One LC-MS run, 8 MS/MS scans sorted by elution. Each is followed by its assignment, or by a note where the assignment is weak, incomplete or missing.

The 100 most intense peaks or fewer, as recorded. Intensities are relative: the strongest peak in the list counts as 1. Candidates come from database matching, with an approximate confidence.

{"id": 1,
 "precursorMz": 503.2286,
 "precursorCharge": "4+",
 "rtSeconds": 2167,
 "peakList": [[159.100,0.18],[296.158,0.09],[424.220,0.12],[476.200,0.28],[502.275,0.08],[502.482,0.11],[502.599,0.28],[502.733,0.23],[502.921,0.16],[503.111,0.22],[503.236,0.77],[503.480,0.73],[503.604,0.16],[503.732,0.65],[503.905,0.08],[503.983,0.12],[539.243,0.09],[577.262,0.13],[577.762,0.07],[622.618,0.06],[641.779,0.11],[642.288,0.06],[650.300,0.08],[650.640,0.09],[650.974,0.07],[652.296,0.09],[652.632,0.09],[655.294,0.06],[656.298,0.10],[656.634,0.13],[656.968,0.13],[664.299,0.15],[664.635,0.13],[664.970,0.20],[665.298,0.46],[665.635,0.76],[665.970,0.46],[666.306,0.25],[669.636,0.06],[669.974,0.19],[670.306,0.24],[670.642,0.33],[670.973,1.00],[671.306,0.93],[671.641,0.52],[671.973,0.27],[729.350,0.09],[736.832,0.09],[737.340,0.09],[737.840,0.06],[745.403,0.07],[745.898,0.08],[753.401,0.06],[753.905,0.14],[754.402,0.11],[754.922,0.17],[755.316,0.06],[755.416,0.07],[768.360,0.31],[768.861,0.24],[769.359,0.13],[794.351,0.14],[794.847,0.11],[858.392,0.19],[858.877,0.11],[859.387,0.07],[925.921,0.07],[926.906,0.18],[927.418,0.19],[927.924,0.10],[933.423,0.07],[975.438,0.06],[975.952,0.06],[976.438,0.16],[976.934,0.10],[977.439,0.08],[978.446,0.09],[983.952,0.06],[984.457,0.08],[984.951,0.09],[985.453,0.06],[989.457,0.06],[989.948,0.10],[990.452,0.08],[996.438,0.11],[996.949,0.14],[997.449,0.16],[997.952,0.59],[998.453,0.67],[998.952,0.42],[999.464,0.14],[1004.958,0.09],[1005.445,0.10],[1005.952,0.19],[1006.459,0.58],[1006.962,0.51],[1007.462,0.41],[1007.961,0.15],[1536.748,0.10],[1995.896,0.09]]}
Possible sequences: no peptide assigned
Neutral mass: 2008.885 Da

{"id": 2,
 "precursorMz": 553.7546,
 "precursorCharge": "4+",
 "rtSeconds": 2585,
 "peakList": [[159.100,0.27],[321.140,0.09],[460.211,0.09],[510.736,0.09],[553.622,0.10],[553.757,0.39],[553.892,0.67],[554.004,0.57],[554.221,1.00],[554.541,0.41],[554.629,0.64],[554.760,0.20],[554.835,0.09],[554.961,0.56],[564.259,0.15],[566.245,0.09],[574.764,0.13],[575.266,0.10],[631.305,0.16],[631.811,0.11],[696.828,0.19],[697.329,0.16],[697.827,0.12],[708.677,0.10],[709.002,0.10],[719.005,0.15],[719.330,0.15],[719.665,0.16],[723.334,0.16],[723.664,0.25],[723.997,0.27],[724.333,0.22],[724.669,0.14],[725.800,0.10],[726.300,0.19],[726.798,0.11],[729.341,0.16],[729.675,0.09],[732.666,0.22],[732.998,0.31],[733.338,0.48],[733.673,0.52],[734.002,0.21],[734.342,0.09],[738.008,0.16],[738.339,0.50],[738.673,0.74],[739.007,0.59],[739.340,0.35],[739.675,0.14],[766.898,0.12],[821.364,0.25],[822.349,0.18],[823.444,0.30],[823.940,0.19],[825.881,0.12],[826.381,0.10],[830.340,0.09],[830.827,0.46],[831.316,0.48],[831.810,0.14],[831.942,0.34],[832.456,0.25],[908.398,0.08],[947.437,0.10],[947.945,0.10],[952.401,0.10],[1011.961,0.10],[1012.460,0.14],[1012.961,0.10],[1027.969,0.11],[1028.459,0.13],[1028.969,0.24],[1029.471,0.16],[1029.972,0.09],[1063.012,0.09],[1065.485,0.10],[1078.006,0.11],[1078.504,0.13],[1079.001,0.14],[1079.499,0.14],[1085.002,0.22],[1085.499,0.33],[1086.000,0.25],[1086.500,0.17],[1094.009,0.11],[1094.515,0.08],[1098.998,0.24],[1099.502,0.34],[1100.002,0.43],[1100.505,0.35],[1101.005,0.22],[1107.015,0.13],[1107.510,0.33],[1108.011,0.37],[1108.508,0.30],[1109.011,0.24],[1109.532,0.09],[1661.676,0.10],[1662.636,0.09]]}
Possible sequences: unidentified
Neutral mass: 2210.989 Da

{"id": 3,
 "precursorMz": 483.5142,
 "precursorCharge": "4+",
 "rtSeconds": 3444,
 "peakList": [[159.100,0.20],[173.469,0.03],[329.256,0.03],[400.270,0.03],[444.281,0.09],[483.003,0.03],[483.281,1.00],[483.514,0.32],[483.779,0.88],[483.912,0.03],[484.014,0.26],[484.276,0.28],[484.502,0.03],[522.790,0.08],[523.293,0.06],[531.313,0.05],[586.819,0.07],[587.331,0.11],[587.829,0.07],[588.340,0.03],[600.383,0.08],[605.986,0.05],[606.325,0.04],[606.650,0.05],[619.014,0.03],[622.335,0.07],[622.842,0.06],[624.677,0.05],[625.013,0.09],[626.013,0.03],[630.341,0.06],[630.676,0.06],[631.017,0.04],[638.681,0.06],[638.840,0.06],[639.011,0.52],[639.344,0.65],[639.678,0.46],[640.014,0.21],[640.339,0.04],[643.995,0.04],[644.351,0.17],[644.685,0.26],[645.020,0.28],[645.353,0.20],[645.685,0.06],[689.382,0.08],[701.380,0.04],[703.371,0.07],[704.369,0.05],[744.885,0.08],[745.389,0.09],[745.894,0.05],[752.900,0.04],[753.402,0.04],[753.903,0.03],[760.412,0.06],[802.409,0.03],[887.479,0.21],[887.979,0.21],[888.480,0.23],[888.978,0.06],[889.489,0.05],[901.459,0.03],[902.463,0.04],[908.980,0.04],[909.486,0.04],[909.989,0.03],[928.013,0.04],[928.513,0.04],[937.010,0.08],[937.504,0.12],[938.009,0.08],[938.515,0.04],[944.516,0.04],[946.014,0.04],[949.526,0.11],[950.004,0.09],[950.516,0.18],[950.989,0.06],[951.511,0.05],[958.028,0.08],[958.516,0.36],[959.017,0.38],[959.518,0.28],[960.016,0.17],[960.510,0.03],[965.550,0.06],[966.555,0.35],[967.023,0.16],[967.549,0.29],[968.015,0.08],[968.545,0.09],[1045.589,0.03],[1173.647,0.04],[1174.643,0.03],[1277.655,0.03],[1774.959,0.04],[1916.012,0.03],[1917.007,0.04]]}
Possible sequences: none found
Neutral mass: 1930.028 Da

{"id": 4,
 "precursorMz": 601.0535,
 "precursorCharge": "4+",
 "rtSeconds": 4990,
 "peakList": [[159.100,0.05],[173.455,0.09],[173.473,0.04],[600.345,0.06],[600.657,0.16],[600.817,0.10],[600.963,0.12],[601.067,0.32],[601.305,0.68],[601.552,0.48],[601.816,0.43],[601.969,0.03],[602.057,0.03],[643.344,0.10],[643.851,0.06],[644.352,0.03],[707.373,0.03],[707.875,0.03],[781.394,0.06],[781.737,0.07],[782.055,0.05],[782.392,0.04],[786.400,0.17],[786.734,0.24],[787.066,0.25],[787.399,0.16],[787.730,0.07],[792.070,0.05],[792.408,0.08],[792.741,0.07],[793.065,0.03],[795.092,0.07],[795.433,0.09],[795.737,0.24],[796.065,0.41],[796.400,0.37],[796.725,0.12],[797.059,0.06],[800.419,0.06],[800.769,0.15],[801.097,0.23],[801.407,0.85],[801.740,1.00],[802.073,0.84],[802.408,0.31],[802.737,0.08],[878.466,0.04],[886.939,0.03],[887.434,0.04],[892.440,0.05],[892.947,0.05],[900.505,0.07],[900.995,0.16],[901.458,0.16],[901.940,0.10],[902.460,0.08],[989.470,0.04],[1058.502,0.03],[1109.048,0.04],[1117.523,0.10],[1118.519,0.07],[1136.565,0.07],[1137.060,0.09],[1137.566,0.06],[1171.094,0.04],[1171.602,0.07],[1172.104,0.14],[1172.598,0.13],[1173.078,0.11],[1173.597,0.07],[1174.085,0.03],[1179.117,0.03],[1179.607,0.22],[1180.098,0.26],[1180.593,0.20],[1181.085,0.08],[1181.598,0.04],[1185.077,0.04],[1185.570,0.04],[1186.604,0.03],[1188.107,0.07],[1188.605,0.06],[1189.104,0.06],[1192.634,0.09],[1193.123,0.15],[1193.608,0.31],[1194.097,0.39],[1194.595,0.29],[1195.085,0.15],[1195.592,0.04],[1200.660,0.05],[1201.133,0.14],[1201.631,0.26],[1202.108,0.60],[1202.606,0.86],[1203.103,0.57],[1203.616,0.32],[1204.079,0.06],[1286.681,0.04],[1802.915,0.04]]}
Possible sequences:
1. AVQSEDDARQDVIQDVEISRK (prob. 90%)
Calculated monoisotopic mass: 2400.1881 Da; Cleavages seen: 5 of 20; Neutral mass: 2400.185 Da; Order not fixed by the main ion series: A1-D6, D7-R9, D11-S19
Peaks accounted for: c10 at 1117.523 | z11^2+ at 643.344 | c20^2+ isotope at 1137.060 | c20^2+ at 1136.565 | c10 isotope at 1118.519 | z11^2+ isotope at 643.851 | c20^2+ 2nd isotope at 1137.566 | z11+H at 1286.681 | z15^2+ at 878.466 | c9 at 989.470 | z11^2+ 2nd isotope at 644.352 | c19^2+ at 1058.502 | z12^2+ at 707.373 | z12^2+ isotope at 707.875

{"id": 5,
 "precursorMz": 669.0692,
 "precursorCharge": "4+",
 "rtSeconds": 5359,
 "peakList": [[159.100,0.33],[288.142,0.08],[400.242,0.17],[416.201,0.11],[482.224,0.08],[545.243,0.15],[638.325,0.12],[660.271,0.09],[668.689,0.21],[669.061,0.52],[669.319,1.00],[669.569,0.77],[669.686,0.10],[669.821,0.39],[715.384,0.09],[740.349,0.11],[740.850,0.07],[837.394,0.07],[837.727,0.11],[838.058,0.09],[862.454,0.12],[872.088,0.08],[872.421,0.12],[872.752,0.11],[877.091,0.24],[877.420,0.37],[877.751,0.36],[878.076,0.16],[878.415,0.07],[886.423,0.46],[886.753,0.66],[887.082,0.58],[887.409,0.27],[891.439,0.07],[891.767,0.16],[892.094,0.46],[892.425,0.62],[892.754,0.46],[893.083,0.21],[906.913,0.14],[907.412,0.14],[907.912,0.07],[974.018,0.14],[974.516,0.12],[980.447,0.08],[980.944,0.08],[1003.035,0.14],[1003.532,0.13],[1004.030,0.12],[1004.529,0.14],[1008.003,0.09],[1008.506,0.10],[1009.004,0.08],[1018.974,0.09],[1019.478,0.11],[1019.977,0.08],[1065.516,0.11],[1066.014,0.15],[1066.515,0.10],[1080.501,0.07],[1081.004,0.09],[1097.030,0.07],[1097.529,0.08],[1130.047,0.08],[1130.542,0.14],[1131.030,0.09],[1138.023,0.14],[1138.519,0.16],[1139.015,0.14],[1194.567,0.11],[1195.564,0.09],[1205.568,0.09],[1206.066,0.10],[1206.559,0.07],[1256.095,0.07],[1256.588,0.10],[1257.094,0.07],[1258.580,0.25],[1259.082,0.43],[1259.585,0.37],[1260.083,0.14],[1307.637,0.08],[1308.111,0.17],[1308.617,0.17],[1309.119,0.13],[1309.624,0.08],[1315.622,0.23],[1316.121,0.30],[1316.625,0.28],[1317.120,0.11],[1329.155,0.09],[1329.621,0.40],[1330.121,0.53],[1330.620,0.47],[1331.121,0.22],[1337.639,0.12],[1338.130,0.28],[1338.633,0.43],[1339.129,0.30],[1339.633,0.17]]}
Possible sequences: unidentified
Neutral mass: 2672.248 Da

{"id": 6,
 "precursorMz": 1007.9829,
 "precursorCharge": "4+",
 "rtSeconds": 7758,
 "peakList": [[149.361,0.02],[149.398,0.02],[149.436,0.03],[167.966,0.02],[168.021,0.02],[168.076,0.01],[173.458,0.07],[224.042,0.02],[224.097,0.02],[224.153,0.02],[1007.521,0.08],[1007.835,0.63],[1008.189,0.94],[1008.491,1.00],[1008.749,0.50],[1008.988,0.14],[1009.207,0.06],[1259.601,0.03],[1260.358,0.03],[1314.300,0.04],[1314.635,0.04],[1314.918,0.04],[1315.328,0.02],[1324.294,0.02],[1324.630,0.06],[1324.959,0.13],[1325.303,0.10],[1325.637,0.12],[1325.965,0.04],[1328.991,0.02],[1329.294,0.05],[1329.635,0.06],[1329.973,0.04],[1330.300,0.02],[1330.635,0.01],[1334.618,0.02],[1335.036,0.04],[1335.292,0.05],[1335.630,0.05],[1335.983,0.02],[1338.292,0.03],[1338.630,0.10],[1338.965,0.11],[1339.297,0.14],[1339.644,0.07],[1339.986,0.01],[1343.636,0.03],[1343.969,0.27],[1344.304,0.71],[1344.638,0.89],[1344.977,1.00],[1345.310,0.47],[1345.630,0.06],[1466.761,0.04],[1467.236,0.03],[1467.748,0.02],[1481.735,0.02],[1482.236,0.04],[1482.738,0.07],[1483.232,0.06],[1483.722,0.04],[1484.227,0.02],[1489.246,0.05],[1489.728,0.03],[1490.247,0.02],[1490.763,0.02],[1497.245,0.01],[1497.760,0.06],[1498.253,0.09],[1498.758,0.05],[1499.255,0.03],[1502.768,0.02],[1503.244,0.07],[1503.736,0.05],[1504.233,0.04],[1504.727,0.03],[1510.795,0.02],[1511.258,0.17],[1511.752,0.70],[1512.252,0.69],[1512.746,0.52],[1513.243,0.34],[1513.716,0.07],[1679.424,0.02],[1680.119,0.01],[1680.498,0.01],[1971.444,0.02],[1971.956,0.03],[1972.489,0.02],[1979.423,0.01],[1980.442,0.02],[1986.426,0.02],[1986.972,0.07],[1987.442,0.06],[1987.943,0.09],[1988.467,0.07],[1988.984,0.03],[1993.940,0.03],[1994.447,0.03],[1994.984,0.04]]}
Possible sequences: no confident match
Neutral mass: 4027.902 Da

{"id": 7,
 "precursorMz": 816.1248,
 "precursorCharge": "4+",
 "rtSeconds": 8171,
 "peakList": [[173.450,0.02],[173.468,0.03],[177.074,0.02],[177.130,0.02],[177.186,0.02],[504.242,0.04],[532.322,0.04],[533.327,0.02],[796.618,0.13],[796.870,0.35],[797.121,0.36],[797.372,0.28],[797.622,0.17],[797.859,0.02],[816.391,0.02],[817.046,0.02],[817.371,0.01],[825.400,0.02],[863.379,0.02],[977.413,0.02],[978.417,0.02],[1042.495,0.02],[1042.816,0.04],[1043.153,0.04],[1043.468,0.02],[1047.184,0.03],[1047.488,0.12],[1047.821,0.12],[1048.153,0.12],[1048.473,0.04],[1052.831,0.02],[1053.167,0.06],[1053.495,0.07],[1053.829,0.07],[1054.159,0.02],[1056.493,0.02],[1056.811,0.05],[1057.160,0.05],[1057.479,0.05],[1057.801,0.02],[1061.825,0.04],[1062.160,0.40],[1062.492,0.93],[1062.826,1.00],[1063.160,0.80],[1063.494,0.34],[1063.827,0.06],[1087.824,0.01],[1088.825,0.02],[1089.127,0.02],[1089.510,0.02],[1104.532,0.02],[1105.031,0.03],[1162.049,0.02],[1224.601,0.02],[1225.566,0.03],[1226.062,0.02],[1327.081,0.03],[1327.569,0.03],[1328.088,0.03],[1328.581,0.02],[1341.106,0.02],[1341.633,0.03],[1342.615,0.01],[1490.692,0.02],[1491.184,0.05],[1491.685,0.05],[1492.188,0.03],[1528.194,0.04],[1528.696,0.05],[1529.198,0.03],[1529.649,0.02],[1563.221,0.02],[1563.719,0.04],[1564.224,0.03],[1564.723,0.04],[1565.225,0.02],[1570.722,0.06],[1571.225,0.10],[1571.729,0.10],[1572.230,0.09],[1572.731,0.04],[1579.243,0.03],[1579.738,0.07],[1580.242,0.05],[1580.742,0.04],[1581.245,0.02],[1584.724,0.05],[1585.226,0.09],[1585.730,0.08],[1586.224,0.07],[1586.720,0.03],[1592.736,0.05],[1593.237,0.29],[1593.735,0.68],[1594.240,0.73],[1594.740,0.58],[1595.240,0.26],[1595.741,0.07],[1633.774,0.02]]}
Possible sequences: no peptide assigned
Neutral mass: 3260.470 Da

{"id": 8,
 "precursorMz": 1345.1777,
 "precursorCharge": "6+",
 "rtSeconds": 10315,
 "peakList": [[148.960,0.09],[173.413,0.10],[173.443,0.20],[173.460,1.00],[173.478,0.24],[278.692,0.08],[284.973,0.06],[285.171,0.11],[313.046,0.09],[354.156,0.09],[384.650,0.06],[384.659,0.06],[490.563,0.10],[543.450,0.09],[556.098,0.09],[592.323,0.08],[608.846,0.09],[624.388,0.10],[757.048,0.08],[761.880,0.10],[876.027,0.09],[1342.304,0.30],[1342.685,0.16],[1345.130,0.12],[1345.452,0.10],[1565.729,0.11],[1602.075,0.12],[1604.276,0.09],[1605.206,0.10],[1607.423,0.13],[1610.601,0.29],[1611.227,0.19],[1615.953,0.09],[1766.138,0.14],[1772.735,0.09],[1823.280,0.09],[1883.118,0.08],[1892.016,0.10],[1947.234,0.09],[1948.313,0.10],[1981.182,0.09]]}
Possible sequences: no confident match
Neutral mass: 8065.023 Da

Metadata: The biological source of the sample is Mus musculus. Sample conditions: run type: fraction series; strain: C57BL/6; material: hippocampus; extract: synaptosome fraction; treatment: DSSO cross-linking; fraction: SCX fraction 17. Cleaved with trypsin. MS2 spectra: ETD, acquired on LTQ Orbitrap Elite.